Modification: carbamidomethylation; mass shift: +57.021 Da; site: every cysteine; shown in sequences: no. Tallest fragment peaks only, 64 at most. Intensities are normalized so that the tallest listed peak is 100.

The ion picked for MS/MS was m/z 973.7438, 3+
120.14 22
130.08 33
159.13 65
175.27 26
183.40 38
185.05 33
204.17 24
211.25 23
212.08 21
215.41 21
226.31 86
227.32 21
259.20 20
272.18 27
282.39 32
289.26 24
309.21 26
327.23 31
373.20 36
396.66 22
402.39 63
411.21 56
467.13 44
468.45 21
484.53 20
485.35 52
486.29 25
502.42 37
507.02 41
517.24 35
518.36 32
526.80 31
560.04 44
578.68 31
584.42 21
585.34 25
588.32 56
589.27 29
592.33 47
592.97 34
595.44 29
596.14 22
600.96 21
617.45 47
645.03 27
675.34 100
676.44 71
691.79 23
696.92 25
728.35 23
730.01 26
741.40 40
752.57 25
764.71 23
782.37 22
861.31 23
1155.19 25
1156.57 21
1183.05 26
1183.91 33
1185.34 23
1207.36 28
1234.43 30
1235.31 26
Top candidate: ANHGPGM[+15.9949]AMNWPQFEDEEWSADLNR selected as M+1 (0.65); else ANHGPGM[+15.9949]AMNWPQ[+0.9840]FEDEEWSADLNR (0.10); else ANHGPGMAM[+15.9949]NWPQ[+0.9840]FEDEEWSADLNR (0.05)
Organism: Mus musculus | Observed mass: 2918.210 Da (M+1 peak)
Fragment assignments (best match): 120.14 immonium F; 159.13 immonium W; 175.27 y(1); 259.20 y(4)^2; 272.18 y(2)-17; 289.26 y(2); 402.39 y(3); 517.24 y(4); 588.32 y(5); 592.33 b(11)^2; 675.34 y(6); 861.31 y(7); 1234.43 y(10); 1235.31 y(10) iso1

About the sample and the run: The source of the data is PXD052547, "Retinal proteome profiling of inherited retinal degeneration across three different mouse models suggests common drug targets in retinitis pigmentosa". Derived from Mus musculus. The sample: material: retina; genotype: RhoP23H/WT heterozygous; health: retinitis pigmentosa model (autosomal dominant). Digestion enzyme: trypsin. The mass spectrometer used was Orbitrap Fusion Lumos, with HCD as the fragmentation method. Fragment m/z values are accurate only to about 0.5.